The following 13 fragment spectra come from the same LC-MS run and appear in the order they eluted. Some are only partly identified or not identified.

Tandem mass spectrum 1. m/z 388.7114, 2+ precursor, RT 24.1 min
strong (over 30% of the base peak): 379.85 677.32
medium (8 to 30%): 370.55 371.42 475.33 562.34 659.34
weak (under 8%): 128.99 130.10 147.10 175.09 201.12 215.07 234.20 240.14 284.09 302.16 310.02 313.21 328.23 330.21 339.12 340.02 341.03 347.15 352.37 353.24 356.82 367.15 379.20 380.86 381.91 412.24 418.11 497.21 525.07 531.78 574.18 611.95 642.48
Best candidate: VN[+0.9840]SGALSK - 99%
Modified residues: deamidation on N2
Chemical formula: C32H57N9O13
Precursor mass error: +0.9 ppm
Order not shown by the fragments: G4-A5
Annotation: 147.10 y1; 215.07 b2; 234.20 y2; 302.16 b3; 347.15 y3; 379.85 prec-H2O^2; 412.24 b5-H2O; 475.33 y5; 562.34 y6; 659.34 y7-H2O; 677.32 y7

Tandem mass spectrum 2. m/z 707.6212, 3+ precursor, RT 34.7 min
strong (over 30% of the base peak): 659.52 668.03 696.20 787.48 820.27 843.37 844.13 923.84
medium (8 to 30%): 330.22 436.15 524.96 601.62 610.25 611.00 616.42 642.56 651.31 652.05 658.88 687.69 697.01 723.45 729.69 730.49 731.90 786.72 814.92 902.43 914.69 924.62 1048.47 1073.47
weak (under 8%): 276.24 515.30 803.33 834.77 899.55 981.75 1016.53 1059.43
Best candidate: C[+57.0215]DC[+57.0215]GGNRPMGNN[+0.9840]GAPC[+57.0215]NIR - 99%
Modified residues: carbamidomethylation on C1, carbamidomethylation on C3, deamidation on N12 and carbamidomethylation on C16
Chemical formula: C79H129N31O30S4
Precursor mass error: +0.6 ppm
Order not shown by the fragments: C1-D2, P8-M9, P15-R19
Annotation: 276.24 b2; 330.22 y5^2; 436.15 b3; 524.96 b9^2 or y14^3; 610.25 b11^2; 651.31 y12^2; 658.88 b12-H2O^2; 659.52 y5; 668.03 b12^2; 696.20 b13^2; 729.69 y13^2; 731.90 b14^2; 786.72 y14^2; 787.48 y7; 803.33 b7-NH3; 814.92 y15^2; 820.27 b7; 843.37 y16^2; 902.43 y8; 923.84 y17^2; 1016.53 y9; 1048.47 b9; 1073.47 y10

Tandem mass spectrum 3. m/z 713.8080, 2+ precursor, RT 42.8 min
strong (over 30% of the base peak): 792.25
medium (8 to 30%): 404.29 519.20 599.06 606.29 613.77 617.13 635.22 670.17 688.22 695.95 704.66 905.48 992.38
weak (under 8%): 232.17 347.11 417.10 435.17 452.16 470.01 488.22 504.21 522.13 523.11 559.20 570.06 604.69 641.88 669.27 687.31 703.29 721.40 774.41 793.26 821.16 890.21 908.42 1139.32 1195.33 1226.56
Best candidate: AESFSIAN[+0.9840]SDGN[+0.9840]GR - 99%
Modified residues: deamidation on N8 and deamidation on N12
Chemical formula: C57H87N17O26
Precursor mass error: +0.4 ppm
Order not shown by the fragments: A1-E2, G13-R14
Annotation: 232.17 y2; 347.11 y3; 404.29 y4; 417.10 b4-H2O; 435.17 b4; 504.21 b5-H2O; 519.20 y5; 522.13 b5; 606.29 y6; 613.77 y12^2; 617.13 b6-H2O; 635.22 b6; 688.22 b7-H2O; 703.29 y7-H2O; 704.66 prec-H2O^2; 721.40 y7; 774.41 y8-H2O; 792.25 y8; 793.26 y8+i; 905.48 y9; 908.42 b9; 992.38 y10; 1139.32 y11; 1195.33 b12; 1226.56 y12

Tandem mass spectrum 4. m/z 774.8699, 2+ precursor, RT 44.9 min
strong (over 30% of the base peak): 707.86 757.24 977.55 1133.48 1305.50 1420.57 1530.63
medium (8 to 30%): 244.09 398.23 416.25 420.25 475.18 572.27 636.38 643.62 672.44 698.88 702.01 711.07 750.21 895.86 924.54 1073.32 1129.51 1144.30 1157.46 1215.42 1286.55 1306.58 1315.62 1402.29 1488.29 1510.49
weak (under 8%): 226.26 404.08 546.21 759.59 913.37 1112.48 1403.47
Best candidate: KN[+0.9840]GN[+0.9840]GVNLNSEWSK - 98%
Modified residues: deamidation on N2 and deamidation on N4
Chemical formula: C65H101N19O25
Precursor mass error: +2.4 ppm
Order not shown by the fragments: G3-N4, G5-V6, N7-L8, S10-E11, S13-K14
Annotation: 226.26 b2-H2O; 244.09 b2; 398.23 b4-H2O; 416.25 b4; 420.25 y3; 572.27 b6; 636.38 y5; 702.01 b13^2 or y13-H2O^2; 711.07 y13^2; 750.21 y6; 913.37 b9; 977.55 y8; 1112.48 b11-NH3; 1129.51 b11; 1133.48 y10; 1305.50 y12; 1306.58 y12+i; 1315.62 b12; 1420.57 y13

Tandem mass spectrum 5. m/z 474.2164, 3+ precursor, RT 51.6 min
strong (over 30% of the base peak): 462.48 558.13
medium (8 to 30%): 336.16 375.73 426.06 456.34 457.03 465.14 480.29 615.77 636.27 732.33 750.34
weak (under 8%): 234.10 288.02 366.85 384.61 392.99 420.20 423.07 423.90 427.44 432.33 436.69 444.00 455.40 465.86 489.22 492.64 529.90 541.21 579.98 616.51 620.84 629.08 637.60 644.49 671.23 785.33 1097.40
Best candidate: N[+0.9840]GN[+0.9840]GVNLNSEWSK - 95%
Modified residues: deamidation on N1 and deamidation on N3
Chemical formula: C59H89N17O24
Precursor mass error: +0.5 ppm
Order not shown by the fragments: N1-N3, G4-V5, S12-K13
Annotation: 234.10 y2; 288.02 b3; 336.16 b7^2; 375.73 y6^2; 420.20 y3; 426.06 b5-H2O; 432.33 y7^2; 436.69 b9^2; 444.00 b5; 480.29 y8-H2O^2; 489.22 y8^2; 558.13 b6; 615.77 y11-H2O^2; 636.27 y5; 671.23 b7; 732.33 y6-H2O; 750.34 y6; 785.33 b8

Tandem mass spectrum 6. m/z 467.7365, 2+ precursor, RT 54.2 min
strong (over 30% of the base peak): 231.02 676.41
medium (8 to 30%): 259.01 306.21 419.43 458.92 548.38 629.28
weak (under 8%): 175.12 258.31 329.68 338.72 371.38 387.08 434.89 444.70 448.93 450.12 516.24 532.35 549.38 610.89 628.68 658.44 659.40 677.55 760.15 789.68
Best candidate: none found

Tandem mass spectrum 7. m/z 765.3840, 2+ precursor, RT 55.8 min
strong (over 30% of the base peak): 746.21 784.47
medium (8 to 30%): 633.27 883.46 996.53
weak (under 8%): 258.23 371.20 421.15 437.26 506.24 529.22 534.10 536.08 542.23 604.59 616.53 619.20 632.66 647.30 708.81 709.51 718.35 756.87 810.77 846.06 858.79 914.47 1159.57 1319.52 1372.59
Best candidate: IPC[+57.0215]YLVPASPC[+57.0215]PR - 99%
Modified residues: carbamidomethylation on C3 and carbamidomethylation on C11
Chemical formula: C68H108N18O18S2
Precursor mass error: +0.3 ppm
Order not shown by the fragments: P7-A8, P10-R13
Annotation: 371.20 b3; 506.24 a4; 529.22 y4; 534.10 b4; 619.20 a5; 647.30 b5; 708.81 y12^2; 718.35 a6; 746.21 b6; 784.47 y7; 883.46 y8; 914.47 b8; 996.53 y9; 1159.57 y10; 1319.52 y11

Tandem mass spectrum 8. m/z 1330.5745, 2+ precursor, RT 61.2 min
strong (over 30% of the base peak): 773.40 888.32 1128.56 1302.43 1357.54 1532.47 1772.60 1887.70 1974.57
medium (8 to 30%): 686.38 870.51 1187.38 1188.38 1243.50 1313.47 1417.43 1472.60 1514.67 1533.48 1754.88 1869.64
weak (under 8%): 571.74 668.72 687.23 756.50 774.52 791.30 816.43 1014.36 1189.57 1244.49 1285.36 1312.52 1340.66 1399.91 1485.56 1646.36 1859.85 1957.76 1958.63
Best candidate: GRDNQSDN[+0.9840]GQDDNDNNVDILGDLR - 98%
Modified residues: deamidation on N8
Chemical formula: C102H162N36O48
Precursor mass error: +0.1 ppm
Order not shown by the fragments: R2-D7, G9-D11, N16-D18, I19-D22, L23-R24
Annotation: 686.38 y6; 687.23 y6+i; 773.40 b7; 774.52 b7+i; 888.32 b8; 1014.36 y9; 1128.56 y10; 1187.38 b22^2; 1188.38 b11; 1189.57 b11+i; 1243.50 y11; 1244.49 y11+i; 1285.36 b12-H2O; 1302.43 y23^2; 1340.66 y12-NH3; 1357.54 y12; 1417.43 b13; 1472.60 y13; 1532.47 b14; 1533.48 b14+i; 1646.36 b15; 1772.60 y16; 1869.64 y17-H2O; 1887.70 y17; 1957.76 b18-NH3; 1958.63 b18-NH3+i; 1974.57 b18

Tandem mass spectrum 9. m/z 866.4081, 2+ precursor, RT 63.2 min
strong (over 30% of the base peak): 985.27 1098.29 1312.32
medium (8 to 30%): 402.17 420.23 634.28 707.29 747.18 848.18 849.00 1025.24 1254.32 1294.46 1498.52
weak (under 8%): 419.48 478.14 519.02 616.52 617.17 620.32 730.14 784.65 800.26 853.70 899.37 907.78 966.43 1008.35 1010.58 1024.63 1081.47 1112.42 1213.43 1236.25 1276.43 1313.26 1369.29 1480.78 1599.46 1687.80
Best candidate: YSNIGVIDYSTVGETN - 99%
Modified residues: none
Chemical formula: C75H114N18O29
Precursor mass error: +1.0 ppm
Order not shown by the fragments: Y1-I4, G5-V6, D8-Y9
Annotation: 402.17 y4-H2O; 420.23 y4; 478.14 b4; 519.02 y5; 617.17 b6-NH3; 620.32 y6; 634.28 b6; 707.29 y7; 730.14 b7-NH3; 747.18 b7; 985.27 y9; 1008.35 b9-NH3; 1025.24 b9; 1081.47 y10-NH3; 1098.29 y10; 1112.42 b10; 1213.43 b11; 1236.25 y12-H2O; 1254.32 y12; 1294.46 b12-H2O; 1312.32 b12; 1313.26 b12+i; 1369.29 b13; 1498.52 b14; 1599.46 b15

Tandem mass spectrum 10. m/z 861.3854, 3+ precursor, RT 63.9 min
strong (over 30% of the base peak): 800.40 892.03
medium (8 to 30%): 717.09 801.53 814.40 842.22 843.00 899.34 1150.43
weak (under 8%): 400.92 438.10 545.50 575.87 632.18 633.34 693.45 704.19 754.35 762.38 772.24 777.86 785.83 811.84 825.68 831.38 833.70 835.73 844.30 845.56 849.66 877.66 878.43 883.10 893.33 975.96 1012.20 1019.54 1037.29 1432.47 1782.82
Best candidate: C[+57.0215]RNPAYC[+57.0215]DIPC[+57.0215]YLVPASP[+15.9949]C[+57.0215]PR - 35%; else C[+57.0215]RNPAYC[+57.0215]DIPC[+57.0215]YLVPASPC[+57.0215]P[+15.9949]R - 35%
Annotation for the first candidate: 400.92 y7^2; 632.18 y5; 717.09 y12^2; 785.83 b12^2; 800.40 y7; 801.53 y7+i; 831.38 y14^2; 842.22 b13^2; 883.10 b14-H2O^2; 892.03 b14^2; 899.34 y8; 975.96 b16^2; 1037.29 b8; 1150.43 b9; 1432.47 y12; 1782.82 b14

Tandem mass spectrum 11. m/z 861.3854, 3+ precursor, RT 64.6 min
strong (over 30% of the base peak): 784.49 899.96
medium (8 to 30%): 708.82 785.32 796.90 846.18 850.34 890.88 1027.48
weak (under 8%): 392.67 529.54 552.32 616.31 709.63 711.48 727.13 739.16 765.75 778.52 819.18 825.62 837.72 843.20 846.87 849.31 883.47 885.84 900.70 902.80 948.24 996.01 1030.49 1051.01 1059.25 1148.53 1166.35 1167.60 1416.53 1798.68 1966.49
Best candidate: C[+57.0215]RNP[+15.9949]AYC[+57.0215]DIPC[+57.0215]YLVPASPC[+57.0215]PR - 40%
Annotation: 392.67 y7^2; 616.31 y5; 708.82 y12^2; 778.52 b6; 784.49 y7; 785.32 y7+i; 850.34 b13^2; 883.47 y8; 890.88 b14-H2O^2; 899.96 b14^2; 902.80 y15^2; 1027.48 b17^2; 1148.53 b9-H2O; 1166.35 b9; 1416.53 y12; 1798.68 b14

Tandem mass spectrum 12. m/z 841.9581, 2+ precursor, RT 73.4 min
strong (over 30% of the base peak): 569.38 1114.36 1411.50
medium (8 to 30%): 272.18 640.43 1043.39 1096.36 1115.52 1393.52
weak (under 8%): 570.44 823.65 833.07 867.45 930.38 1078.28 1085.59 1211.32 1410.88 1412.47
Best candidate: SASAAEVISNLAPSIPR - 90%
Modified residues: none
Chemical formula: C72H123N21O25
Precursor mass error: +1.0 ppm
Order not shown by the fragments: S1-S9, P13-I15, P16-R17
Annotation: 272.18 y2; 569.38 y5; 570.44 y5+i; 640.43 y6; 833.07 prec-H2O^2; 867.45 y8; 930.38 b10; 1043.39 b11; 1096.36 b12-H2O; 1114.36 b12; 1115.52 b12+i; 1393.52 b15-H2O; 1411.50 b15; 1412.47 b15+i

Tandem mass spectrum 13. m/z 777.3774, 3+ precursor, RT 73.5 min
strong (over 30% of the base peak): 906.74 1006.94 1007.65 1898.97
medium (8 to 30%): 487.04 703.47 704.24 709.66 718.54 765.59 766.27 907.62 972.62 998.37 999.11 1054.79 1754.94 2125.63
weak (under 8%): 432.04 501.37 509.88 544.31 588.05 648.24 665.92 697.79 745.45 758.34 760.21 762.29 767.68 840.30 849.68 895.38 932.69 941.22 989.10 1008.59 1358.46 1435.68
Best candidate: GFLNSGGFDGGFSN[+0.9840]GGLNTGGLKR - 90%
Modified residues: deamidation on N14
Chemical formula: C101H152N30O34
Precursor mass error: +0.7 ppm
Order not shown by the fragments: G1-L3, F8-D9, G10-F12, G15-L17, N18-R24
Annotation: 487.04 y10^2; 501.37 b5-H2O; 544.31 y11^2; 588.05 y12^2; 703.47 y22-H2O^3; 709.66 y22^3 or y15-H2O^2; 718.54 y15^2; 745.45 y7; 762.29 b8-H2O; 849.68 y17^2; 895.38 b9; 906.74 y19^2; 941.22 y20-H2O^2; 972.62 y10; 998.37 y21-H2O^2 or y21-NH3^2; 1006.94 y21^2; 1054.79 y22-H2O^2; 1435.68 y15; 1754.94 y18; 1898.97 y20

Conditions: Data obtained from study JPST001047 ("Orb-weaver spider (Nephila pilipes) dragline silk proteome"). Sample organism: Nephila pilipes. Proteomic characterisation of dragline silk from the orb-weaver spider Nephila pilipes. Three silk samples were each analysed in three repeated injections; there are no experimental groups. Dragline silk proteins analysed by LC-MS/MS on an LTQ Orbitrap. Experimental condition: material: dragline silk. Digestion enzyme: trypsin. Instrument = LTQ Orbitrap. MS2 resolution: low (0.5 m/z tolerance).